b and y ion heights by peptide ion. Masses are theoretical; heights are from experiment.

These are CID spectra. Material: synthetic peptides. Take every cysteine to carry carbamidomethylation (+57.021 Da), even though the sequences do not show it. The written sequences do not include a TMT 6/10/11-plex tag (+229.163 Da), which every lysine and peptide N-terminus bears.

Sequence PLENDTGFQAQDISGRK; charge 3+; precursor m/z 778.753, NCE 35
266.6920 17 y2^2+
338.7188 52 y4^2+
376.2757 190 y1
395.2608 999 y5^2+
440.3070 138 b2
452.7743 34 y6^2+
516.8036 52 y7^2+
569.3496 293 b3
589.3983 69 y3
616.3514 138 y9^2+
676.4304 207 y4
683.3926 155 b4
689.8857 69 y10^2+
718.3964 207 y11^2+
768.9202 896 y12^2+
789.5144 190 y5
798.4195 861 b5
826.4337 103 y13^2+
883.4551 448 y14^2+
899.4672 138 b6
904.5413 121 y6
947.9764 310 y15^2+
956.4886 241 b7
979.9921 241 b16^2+
1004.5185 190 y16^2+
1032.6000 138 y7
1103.5570 276 b8
1231.6156 138 b9
1302.6527 69 b10
1378.7640 34 y10
1430.7113 34 b11
1435.7855 17 y11
1536.8331 52 y12
1545.7383 276 b12

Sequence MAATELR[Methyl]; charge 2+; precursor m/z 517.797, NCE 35
189.1346 230 y1
302.2187 819 y2
361.2107 140 b1
431.2613 90 y3
432.2478 140 b2
503.2849 160 b3
532.3090 30 y4
603.3461 120 y5
604.3326 150 b4
674.3832 210 y6
733.3752 999 b5
846.4592 280 b6

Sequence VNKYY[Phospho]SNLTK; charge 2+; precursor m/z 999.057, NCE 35
329.2386 130 b1
376.2757 999 y1
443.2816 250 b2
477.3234 849 y2
517.7597 20 y6^2+
590.4075 370 y3
603.8198 40 b5^2+
647.3359 20 b6^2+
704.4504 380 y4
760.8994 190 b8^2+
777.9203 440 y8^2+
791.4824 619 y5
800.5394 959 b3
811.4232 80 b9^2+
834.9418 899 y9^2+
963.6028 919 b4
1034.5121 410 y6
1197.5754 839 y7
1206.6324 310 b5
1293.6644 130 b6
1407.7074 500 b7
1520.7915 699 b8
1554.8334 230 y8
1621.8391 270 b9
1668.8762 480 y9

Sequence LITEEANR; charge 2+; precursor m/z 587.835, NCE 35
175.1190 100 y1
289.1619 20 y2
343.2543 699 b1
360.1990 669 y3
456.3383 440 b2
489.2416 649 y4
557.3860 300 b3
618.2842 100 y5
686.4286 749 b4
719.3318 519 y6
815.4712 999 b5
832.4159 759 y7
886.5083 360 b6
1000.5513 330 b7

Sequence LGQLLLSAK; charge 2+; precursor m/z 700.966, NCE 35
343.2543 360 b1
376.2757 500 y1
400.2757 110 b2
437.3022 10 y6^2+
447.3128 260 y2
501.3315 30 y7^2+
528.3343 569 b3
529.8422 30 y8^2+
534.3448 999 y3
641.4184 559 b4
647.4290 749 y4
754.5024 699 b5
760.5130 609 y5
867.5865 739 b6
873.5970 470 y6
954.6185 370 b7
1001.6556 120 y7
1025.6556 230 b8
1058.6771 779 y8

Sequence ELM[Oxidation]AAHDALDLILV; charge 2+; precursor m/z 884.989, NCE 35
507.2498 30 b7^2+
542.7684 60 b8^2+
599.3104 80 b9^2+
656.8239 689 b10^2+
690.3694 10 b4
713.3659 819 b11^2+
756.4866 150 y7
761.4065 60 b5
769.9080 999 b12^2+
826.4500 470 b13^2+
898.4654 10 b6
1013.4924 20 b7
1084.5294 10 b8
1197.6135 10 b9
1312.6405 10 b10

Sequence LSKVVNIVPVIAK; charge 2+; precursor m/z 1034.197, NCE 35
343.2543 20 b1
376.2757 220 y1
447.3128 240 y2
550.3656 80 b6^2+
560.3969 170 y3
606.9077 120 b7^2+
656.4418 300 b8^2+
659.4653 20 y4
754.5024 100 b10^2+
756.5181 999 y5
787.5442 170 b3
811.0445 40 b11^2+
819.5577 30 y11^2+
846.5630 50 b12^2+
855.5865 290 y6
863.0738 230 y12^2+
886.6126 290 b4
968.6706 90 y7
985.6810 360 b5
1082.7135 220 y8
1099.7240 240 b6
1181.7819 250 y9
1212.8080 460 b7
1280.8503 100 y10
1311.8765 979 b8
1408.9292 10 b9
1507.9976 120 b10
1621.0817 170 b11
1638.1083 20 y11
1692.1188 130 b12
1725.1403 40 y12

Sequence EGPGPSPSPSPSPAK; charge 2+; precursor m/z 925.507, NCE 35
359.2128 190 b1
376.2757 260 y1
416.2343 180 b2
447.3128 30 y2
456.7712 40 y7^2+
513.2870 50 b3
544.3656 589 y3
548.8137 70 y9^2+
570.3085 240 b4
631.3976 90 y4
640.8560 100 y11^2+
667.3613 60 b5
669.3668 70 y12^2+
717.8931 509 y13^2+
728.4504 909 y5
746.4039 999 y14^2+
754.3933 599 b6
815.4824 140 y6
851.4460 40 b7
912.5352 500 y7
938.4781 310 b8
999.5672 120 y8
1035.5309 20 b9
1096.6200 859 y9
1122.5629 350 b10
1183.6520 70 y10
1219.6156 20 b11
1280.7048 260 y11
1306.6477 270 b12
1337.7262 110 y12
1434.7791 170 y13
1474.7375 140 b14
1491.8004 230 y14

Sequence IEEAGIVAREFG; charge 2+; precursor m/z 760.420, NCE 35
223.1077 10 y2
343.2543 300 b1
472.2969 539 b2
508.2514 90 y4
524.7747 10 y10^2+
579.2885 190 y5
584.8480 759 b9^2+
601.3395 709 b3
649.3693 689 b10^2+
672.3766 300 b4
678.3569 250 y6
722.9035 529 b11^2+
729.3980 679 b5
791.4410 90 y7
842.4821 999 b6
848.4625 410 y8
919.4996 869 y9
941.5505 609 b7
1012.5876 280 b8
1048.5422 549 y10
1177.5848 709 y11

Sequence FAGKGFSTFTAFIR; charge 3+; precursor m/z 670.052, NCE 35
288.2030 17 y2
377.2386 133 b1
431.7812 117 b4^2+
435.2714 17 y3
448.2757 67 b2
460.2919 67 b5^2+
471.7558 17 y8^2+
505.2972 67 b3
506.3085 67 y4
533.8261 283 b6^2+
573.8007 50 y10^2+
577.3422 200 b7^2+
607.3562 50 y5
627.8660 333 b8^2+
701.4002 183 b9^2+
752.4297 333 y11^2+
754.4246 83 y6
780.9404 283 y12^2+
787.4426 949 b11^2+
816.4590 583 y13^2+
855.4723 67 y7
860.9768 999 b12^2+
862.5551 300 b4
917.5188 566 b13^2+
919.5765 33 b5
942.5043 150 y8
1089.5728 17 y9
1146.5942 50 y10